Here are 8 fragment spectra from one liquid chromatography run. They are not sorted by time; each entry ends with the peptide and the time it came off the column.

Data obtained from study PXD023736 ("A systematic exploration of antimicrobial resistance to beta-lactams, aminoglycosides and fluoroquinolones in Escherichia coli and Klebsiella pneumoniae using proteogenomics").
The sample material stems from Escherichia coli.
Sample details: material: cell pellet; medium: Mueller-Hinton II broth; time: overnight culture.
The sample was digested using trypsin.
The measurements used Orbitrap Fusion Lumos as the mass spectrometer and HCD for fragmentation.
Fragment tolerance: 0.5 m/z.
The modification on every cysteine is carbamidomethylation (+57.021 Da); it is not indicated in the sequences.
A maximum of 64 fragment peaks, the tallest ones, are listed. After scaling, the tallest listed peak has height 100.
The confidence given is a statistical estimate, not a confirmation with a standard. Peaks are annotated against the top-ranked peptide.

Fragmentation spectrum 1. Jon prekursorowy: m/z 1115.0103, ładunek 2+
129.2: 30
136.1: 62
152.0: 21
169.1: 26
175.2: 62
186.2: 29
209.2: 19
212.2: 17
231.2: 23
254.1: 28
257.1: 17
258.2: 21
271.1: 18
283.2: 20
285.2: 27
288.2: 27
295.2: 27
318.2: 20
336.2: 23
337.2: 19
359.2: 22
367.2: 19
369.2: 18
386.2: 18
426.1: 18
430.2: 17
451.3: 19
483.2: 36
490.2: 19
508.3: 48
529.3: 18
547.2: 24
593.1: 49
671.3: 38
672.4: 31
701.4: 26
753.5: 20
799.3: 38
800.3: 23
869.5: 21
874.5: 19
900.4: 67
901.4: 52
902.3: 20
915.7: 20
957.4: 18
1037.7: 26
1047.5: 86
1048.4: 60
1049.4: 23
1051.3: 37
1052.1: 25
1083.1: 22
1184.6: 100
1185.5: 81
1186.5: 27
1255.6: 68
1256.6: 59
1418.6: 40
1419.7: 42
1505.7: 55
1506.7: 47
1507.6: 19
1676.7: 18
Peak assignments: y1 +R (175.2), y2 +L (288.2), y3 +Y (451.3), y4 +G (508.3), y5 +Y (671.3), y6 +Q (799.3), y7 +T (900.4), y8 +F (1047.5), y9 +H (1184.6), y10 +A (1255.6), y11 +Y (1418.6), y12 +S (1505.7), y12++ (753.5), b3 +STM(+15.99) (336.2), b4 +M(+15.99) (483.2), y2-NH3 (271.1), y4-H2O (490.2), b3-H2O (318.2), b6-H2O or y9++ (593.1), imm(Y) (136.1), y6 13C (800.3), y8 13C (1048.4), y9 13C (1185.5), y10 13C (1256.6), y11 13C (1419.7), y12 13C (1506.7)
Shortlist:
* STM(+15.99)M(+15.99)AGLSYAHFTQYGYLR, confident
Retention time: 44.3 min

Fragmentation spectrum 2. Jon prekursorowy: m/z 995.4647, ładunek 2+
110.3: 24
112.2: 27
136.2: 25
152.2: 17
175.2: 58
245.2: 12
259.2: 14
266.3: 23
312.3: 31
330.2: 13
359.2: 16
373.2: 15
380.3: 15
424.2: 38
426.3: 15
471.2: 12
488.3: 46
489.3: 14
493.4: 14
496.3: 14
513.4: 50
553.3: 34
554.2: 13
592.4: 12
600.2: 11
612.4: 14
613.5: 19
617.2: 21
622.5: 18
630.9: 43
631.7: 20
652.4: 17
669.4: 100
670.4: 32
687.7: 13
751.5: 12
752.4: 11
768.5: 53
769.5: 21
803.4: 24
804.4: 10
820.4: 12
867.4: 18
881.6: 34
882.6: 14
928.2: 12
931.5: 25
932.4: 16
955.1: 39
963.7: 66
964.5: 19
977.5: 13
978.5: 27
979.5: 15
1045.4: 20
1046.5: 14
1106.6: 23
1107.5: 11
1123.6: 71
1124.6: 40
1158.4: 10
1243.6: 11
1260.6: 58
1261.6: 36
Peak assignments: y1 +R (175.2), y2 +H (312.3), y3 +N (426.3), y4 +S (513.4), y5 +V (612.4), y6 +G (669.4), y7 +V (768.5), y8 +L (881.6), y10 +QN (1123.6), y11 +H (1260.6), y11++ (630.9), y12++ +I (687.7), b1 +(-17.03)-Q (112.2), b2 +M(+15.99) (259.2), b3 +N (373.2), b4 +D (488.3), b5 +E (617.2), b7 +IH (867.4), y4-NH3 (496.3), y6-NH3 (652.4), b4-NH3 (471.2), b5-NH3 (600.2), b8-NH3 (978.5), b8-H2O or y9-H2O (977.5), imm(H) (110.3), b4 13C (489.3), y6 13C (670.4), y7 13C (769.5), y8 13C (882.6), b8-NH3 13C (979.5), y10 13C (1124.6), y11 13C (1261.6)
Shortlist:
* (-17.03)-QM(+15.99)NDEIHQNLVGVSNHR, confident
Retention time: 23.7 min

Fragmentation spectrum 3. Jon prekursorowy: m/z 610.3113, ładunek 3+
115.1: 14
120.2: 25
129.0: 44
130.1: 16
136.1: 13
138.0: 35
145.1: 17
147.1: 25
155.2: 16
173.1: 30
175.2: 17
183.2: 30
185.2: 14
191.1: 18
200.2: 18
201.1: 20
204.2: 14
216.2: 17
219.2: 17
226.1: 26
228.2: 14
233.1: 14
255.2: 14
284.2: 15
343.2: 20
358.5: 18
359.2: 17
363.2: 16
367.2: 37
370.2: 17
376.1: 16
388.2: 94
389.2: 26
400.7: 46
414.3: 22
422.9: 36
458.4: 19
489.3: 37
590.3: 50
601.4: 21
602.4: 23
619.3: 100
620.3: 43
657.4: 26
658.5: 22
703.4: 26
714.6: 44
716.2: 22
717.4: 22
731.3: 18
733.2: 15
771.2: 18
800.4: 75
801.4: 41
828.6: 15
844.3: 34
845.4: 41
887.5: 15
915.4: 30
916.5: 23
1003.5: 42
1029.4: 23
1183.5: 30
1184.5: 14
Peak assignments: y1 +K (147.1), y2 +G (204.2), y4 +PS (388.2), y5 +T (489.3), y6 +T (590.3), y7 +L (703.4), y8 +P (800.4), y8++ (400.7), b2 +AF (219.2), b5 +RED (619.3), b6 +P (716.2), b7 +Q (844.3), b7++ (422.9), b8 +A (915.4), b8++ (458.4), b9 +N (1029.4), y1-H2O (129.0), y4-H2O (370.2), b2-H2O (201.1), a2 (191.1), imm(F) (120.2), y4 13C (389.2), y8 13C (801.4)
Shortlist:
* AFREDPQANPLTTPSGK, confident
Retention time: 22.8 min

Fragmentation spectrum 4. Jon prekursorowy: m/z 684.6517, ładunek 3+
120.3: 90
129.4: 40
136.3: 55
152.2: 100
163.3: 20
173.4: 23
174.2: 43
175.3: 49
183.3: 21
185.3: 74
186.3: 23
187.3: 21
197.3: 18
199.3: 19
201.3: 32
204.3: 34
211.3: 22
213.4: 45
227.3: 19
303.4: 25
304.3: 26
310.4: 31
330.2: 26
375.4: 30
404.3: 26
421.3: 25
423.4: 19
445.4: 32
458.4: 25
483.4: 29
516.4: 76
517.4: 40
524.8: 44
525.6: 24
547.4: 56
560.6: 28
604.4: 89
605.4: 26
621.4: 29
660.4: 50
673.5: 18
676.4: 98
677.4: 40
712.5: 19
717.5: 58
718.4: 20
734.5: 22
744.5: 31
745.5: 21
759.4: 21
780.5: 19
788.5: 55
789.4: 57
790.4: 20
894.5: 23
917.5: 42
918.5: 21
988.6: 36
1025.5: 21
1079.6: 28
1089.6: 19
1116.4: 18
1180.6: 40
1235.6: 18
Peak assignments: y1 +R (175.3), y4 +GNV (445.4), y5 +A (516.4), y6 +C (676.4), y7 +L (789.4), y12++ (712.5), b4 (421.3), b7 +AHD (744.5), b10 +PDC (1116.4), y9-NH3 (1079.6), b4-NH3 (404.3), b2 or b4++ (211.3), imm(F) (120.3), y6 13C (677.4), y7 13C (790.4)
Shortlist:
* (-17.03)-QVLPAHDPDCFLCAGNVR, confident
Retention time: 54.3 min

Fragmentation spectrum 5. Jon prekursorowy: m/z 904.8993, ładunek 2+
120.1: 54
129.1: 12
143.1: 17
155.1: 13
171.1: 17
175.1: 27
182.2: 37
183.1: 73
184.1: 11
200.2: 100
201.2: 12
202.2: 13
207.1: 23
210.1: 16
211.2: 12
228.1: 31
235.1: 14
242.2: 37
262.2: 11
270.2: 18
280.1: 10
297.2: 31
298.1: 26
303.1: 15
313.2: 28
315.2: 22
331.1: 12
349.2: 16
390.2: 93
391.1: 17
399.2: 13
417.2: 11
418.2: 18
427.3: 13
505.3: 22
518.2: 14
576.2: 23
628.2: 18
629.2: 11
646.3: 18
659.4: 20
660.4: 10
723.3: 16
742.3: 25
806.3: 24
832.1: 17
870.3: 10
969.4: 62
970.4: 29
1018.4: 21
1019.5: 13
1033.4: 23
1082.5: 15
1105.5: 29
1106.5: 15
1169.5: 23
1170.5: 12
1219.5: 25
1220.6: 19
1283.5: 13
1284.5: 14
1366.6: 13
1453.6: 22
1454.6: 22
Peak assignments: y1 +R (175.1), y3 +GA (303.1), y4 +S (390.2), y5 +D (505.3), y7 +M(+15.99)A (723.3), y8 +M(+15.99) (870.3), y9 +Y (1033.4), b2 +QV (228.1), b3 +S (315.2), b2-H2O (210.1), b3-H2O (297.2), b6-NH3 (646.3), a2 (200.2), y6 or b5 (576.2), imm(F) (120.1), y4 13C (391.1)
Shortlist:
* QVSFNSIYM(+15.99)M(+15.99)ADSGAR, confident
Retention time: 41.4 min

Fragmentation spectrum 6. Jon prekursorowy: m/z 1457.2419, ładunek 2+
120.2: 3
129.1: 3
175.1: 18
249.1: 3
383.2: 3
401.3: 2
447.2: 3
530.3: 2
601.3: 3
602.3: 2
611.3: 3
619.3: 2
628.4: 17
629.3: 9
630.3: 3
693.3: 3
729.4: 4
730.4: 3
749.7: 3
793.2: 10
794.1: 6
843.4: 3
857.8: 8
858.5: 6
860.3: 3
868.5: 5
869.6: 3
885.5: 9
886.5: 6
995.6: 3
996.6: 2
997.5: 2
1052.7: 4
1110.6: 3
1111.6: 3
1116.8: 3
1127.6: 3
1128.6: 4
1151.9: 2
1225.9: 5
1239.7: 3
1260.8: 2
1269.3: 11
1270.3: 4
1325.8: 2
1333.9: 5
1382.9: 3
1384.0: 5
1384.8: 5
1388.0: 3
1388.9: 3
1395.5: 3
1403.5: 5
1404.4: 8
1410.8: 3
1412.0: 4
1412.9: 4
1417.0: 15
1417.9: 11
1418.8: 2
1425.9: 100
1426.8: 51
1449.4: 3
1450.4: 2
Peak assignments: y1 +R (175.1), y6 (628.4), y8 +TR (885.5), y10 +IE (1127.6), y13++ +LKE (749.7), y17++ (995.6), b2 +M(+15.99)T (249.1), y8-NH3 (868.5), y9-NH3 (997.5), y10-NH3 (1110.6), y11-NH3 (1239.7), b4-H2O (447.2), y14++ or b7-H2O (793.2), y6 13C (629.3), y8-NH3 13C (869.6), y8 13C (886.5)
Shortlist:
* M(+15.99)TESFAQLFEESLKEIETRPGSIVR, confident
Retention time: 86.6 min

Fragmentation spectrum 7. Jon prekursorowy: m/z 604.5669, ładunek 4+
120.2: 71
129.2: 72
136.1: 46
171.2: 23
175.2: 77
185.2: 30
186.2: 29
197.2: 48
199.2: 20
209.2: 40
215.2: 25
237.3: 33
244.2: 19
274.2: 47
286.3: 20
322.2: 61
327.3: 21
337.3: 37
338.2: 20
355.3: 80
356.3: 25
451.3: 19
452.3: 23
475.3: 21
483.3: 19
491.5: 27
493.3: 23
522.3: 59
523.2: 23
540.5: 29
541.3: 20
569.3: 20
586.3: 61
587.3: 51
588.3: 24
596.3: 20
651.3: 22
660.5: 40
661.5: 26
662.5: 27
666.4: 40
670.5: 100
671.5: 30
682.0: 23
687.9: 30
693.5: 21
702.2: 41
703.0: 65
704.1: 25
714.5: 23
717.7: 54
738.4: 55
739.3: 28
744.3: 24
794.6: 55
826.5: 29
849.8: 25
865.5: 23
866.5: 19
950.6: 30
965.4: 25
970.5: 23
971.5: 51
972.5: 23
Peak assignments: y1 +R (175.2), y2 +F (322.2), y3 +E (451.3), y4 +A (522.3), y5 +E (651.3), y6 +S (738.4), y12++ (702.2), y14++ +TF (826.5), y18+++ (687.9), b3 +KLI (355.3), b4 +P (452.3), b8 (865.5), b12++ (682.0), b13++ +A (717.7), y8-NH3 (965.4), b3-H2O (337.3), a3 (327.3), imm(F) (120.2), b3 13C (356.3), y4 13C (523.2), y6 13C (739.3)
Shortlist:
* KLIPPSQTFPRPAPM(+15.99)SEAEFR, confident
Retention time: 35.7 min

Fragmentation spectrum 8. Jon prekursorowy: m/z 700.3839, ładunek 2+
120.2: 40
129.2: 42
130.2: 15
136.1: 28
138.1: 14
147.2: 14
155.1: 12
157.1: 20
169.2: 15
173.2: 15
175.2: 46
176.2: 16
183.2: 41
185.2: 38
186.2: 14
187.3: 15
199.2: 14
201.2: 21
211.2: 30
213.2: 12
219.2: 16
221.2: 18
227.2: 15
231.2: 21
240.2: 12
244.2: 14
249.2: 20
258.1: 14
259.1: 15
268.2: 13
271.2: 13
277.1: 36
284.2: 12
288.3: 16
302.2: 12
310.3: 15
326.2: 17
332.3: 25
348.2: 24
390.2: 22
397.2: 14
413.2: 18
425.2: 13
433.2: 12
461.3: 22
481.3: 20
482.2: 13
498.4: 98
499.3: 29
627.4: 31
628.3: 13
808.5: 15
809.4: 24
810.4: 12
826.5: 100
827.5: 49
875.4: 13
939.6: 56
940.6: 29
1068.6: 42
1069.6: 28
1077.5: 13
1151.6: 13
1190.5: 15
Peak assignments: y1 +R (175.2), y2 +I (288.3), y4 +PI (498.4), y5 +E (627.4), y7 +QA (826.5), y8 +L (939.6), y9 +E (1068.6), b2 +LA (185.2), b3 +M(+15.99) (332.3), b4 +E (461.3), y2-NH3 (271.2), y4-NH3 (481.3), y7-H2O (808.5), y7-NH3 (809.4), a4 (433.2), a2 or y1-H2O (157.1), y4 13C (499.3), y5 13C (628.3), y7-NH3 13C (810.4), y7 13C (827.5), y8 13C (940.6), y9 13C (1069.6)
Shortlist:
* LAM(+15.99)ELQAEPIIR, confident
Retention time: 36.3 min